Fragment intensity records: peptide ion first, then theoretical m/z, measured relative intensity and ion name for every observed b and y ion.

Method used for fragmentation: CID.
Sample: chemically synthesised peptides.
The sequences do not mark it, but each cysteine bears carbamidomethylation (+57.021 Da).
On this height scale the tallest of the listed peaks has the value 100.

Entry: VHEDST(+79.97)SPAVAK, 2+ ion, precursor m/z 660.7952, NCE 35
218.150 [8%] = y2
237.135 [39%] = b2
317.218 [3%] = y3
366.177 [19%] = b3
388.255 [1%] = y4
467.171 [1%] = b8++
481.204 [17%] = b4
485.308 [24%] = y5
552.224 [2%] = b10++
568.236 [5%] = b5
572.340 [38%] = y6
587.742 [3%] = b11++
611.261 [100%] = y11++
749.250 [3%] = b6
753.354 [2%] = y7
836.282 [4%] = b7
840.386 [9%] = y8
955.413 [16%] = y9
1004.372 [4%] = b9
1084.456 [28%] = y10
1103.441 [14%] = b10
1174.478 [6%] = b11

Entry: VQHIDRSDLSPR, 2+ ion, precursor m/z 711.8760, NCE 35
272.172 [5%] = y2
359.204 [5%] = y3
365.193 [6%] = b3
415.728 [6%] = y7++
472.288 [86%] = y4
473.241 [19%] = y8++
478.277 [3%] = b4
576.294 [2%] = b10++
587.315 [2%] = y5
593.304 [20%] = b5
598.313 [7%] = y10++
624.820 [1%] = b11++
662.342 [2%] = y11++
674.347 [7%] = y6
749.405 [2%] = b6
830.448 [20%] = y7
836.437 [1%] = b7
951.464 [100%] = b8
1064.548 [3%] = b9
1151.580 [6%] = b10
1248.633 [2%] = b11

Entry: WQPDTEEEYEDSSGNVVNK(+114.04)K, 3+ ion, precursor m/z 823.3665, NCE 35
315.145 [11%] = b2
503.294 [3%] = y3
602.362 [4%] = y4
628.273 [1%] = b5
701.430 [3%] = y5
727.350 [2%] = y12++
757.315 [2%] = b6
791.871 [8%] = y13++
856.392 [2%] = y14++
872.495 [1%] = y7
959.527 [1%] = y8
971.437 [3%] = y16++
1015.400 [2%] = b8
1028.951 [1%] = y17++
1046.559 [1%] = y9
1077.477 [100%] = y18++
1161.586 [2%] = y10

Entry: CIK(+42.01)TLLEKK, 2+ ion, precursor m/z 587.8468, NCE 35
259.171 [2%] = y4++
273.141 [2%] = b4++
274.122 [12%] = b2
275.208 [29%] = y2
329.683 [4%] = b5++
386.225 [11%] = b6++
404.250 [15%] = y3
444.228 [36%] = b3
450.747 [1%] = b7++
451.289 [10%] = y7++
507.832 [16%] = y8++
514.794 [11%] = b8++
517.334 [21%] = y4
545.275 [19%] = b4
630.419 [19%] = y5
658.359 [8%] = b5
731.466 [66%] = y6
771.443 [14%] = b6
900.486 [23%] = b7
901.572 [100%] = y7
1014.656 [2%] = y8
1028.581 [9%] = b8